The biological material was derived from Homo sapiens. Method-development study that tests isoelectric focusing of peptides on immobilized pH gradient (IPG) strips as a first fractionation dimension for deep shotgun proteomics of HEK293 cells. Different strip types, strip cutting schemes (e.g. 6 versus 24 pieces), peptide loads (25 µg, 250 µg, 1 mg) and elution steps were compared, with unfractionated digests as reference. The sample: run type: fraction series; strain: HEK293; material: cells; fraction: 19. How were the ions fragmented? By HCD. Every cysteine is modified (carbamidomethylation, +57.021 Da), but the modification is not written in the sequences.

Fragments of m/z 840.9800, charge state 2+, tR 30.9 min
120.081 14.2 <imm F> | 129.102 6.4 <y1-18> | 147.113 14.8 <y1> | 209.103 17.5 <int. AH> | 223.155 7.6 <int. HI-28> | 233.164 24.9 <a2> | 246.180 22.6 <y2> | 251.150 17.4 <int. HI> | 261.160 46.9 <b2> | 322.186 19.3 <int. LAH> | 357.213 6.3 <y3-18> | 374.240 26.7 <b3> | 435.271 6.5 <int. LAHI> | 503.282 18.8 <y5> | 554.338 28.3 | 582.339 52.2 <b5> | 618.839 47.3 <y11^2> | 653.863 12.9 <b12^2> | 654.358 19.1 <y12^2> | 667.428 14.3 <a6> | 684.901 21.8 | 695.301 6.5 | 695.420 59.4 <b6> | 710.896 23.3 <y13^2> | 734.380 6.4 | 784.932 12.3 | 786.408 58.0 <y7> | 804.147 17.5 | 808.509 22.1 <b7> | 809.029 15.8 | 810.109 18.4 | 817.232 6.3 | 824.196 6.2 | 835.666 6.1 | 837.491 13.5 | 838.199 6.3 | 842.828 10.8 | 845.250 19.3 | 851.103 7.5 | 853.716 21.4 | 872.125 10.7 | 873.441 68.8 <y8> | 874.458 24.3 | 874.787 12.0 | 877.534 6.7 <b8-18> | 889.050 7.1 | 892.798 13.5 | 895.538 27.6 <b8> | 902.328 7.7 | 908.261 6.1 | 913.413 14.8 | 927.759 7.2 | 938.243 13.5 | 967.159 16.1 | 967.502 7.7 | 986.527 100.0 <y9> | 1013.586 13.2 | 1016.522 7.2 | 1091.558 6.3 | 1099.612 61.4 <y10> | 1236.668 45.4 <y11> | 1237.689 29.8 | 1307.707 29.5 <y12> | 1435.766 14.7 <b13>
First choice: LFLAHILSPWGAEVK (99%)
Formula: C82H125N19O19 | Monoisotopic mass: 1679.9399 Da | Precursor error: +3.3 ppm | Matched intensity: 68% | Bonds covered: 11 of 14 | Source protein: Poly [ADP-ribose] polymerase 1 (PARP1, P09874) | Position in protein: 472-486 | Neutral mass: 1679.945 Da | Order not shown by the fragments: L1-F2, P9-W10, G11-A12